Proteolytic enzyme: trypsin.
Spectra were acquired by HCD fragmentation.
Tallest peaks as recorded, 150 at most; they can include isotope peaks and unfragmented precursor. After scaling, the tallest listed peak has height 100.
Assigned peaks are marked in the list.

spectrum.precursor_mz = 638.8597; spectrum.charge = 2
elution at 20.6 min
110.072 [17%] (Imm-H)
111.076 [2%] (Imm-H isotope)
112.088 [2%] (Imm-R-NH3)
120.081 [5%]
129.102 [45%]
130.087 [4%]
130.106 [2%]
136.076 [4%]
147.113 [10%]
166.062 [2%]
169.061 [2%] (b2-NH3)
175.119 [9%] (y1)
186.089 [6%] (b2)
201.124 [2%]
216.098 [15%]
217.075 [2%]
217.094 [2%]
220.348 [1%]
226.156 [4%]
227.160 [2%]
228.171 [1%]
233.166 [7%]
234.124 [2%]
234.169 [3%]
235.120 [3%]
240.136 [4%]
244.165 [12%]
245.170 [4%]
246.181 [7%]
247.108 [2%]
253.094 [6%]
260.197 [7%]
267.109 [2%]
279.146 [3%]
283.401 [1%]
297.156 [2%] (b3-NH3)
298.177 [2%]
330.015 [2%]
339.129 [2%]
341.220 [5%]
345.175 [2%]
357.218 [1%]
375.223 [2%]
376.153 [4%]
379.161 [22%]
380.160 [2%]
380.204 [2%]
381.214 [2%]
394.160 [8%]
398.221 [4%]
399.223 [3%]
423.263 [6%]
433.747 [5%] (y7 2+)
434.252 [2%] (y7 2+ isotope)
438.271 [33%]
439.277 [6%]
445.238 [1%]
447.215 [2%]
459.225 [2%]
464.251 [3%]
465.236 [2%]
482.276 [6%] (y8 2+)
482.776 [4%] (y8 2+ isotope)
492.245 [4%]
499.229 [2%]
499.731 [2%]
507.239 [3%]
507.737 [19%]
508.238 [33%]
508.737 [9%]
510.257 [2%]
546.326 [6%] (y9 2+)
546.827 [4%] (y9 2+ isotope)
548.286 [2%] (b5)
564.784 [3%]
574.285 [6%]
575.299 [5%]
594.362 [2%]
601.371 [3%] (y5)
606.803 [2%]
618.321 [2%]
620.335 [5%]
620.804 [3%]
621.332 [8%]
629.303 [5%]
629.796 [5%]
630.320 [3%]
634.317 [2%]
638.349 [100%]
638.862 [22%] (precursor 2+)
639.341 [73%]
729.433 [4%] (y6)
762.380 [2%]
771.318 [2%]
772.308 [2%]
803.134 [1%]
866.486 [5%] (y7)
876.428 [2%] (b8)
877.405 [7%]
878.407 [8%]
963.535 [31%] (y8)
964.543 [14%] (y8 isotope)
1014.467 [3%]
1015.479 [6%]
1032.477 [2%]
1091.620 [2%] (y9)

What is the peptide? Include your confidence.
GQKPHQAEILR - 99%

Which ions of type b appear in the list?
b2, b5 and b8.

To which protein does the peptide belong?
2'-5'-oligoadenylate synthase 3 (Oas3, Q8VI93), residues 540 to 550.

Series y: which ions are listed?
y1, y5, y6, y7, y8 and y9.

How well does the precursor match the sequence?
The m/z calculates to 638.8597, so the error is +0.1 ppm.